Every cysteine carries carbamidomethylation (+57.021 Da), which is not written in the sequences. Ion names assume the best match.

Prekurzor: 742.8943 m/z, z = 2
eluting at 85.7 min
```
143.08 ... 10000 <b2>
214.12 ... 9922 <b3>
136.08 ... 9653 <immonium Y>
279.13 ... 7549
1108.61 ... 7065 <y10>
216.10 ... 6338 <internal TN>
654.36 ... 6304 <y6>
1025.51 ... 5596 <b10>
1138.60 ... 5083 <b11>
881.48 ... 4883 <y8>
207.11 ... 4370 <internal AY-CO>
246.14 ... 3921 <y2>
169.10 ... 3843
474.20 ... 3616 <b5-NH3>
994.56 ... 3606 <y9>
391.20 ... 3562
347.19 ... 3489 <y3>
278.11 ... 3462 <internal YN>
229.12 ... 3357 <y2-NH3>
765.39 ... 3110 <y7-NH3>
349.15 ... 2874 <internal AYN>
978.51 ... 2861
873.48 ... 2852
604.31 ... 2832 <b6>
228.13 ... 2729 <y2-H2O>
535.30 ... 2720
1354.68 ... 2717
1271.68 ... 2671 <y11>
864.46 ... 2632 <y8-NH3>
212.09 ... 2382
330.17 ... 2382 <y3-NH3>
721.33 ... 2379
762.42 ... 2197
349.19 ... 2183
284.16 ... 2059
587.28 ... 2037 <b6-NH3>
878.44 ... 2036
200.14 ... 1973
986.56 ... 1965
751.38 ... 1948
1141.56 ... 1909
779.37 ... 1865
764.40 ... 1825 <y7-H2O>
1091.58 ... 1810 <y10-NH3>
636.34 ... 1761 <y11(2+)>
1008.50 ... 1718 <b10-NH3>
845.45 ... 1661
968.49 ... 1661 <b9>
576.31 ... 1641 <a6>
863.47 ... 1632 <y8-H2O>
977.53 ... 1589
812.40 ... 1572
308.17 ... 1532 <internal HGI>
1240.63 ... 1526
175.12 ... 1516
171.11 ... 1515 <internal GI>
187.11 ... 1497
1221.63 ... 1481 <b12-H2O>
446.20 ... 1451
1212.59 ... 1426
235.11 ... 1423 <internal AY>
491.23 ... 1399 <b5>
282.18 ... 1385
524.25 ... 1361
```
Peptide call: AAAYNLVQHGITNL
Certainty: very strong
Elemental formula: C66H105N19O20
Precursor mass error: -2.9 ppm
Bond coverage: 10 of 13
Organism: Homo sapiens
Observed mass: 1483.774 Da
Termini: one end was not made by the enzyme

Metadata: Sampled organism(s): Homo sapiens. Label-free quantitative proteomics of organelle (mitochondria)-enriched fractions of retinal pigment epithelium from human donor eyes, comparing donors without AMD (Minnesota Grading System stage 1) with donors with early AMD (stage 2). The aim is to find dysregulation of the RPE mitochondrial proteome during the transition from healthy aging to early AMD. Conditions of this sample: material: retinal pigment epithelium, organelle-enriched fraction; clinical group: no AMD (Minnesota Grading System stage 1). Digested with trypsin. Source instrument: Orbitrap Fusion Lumos.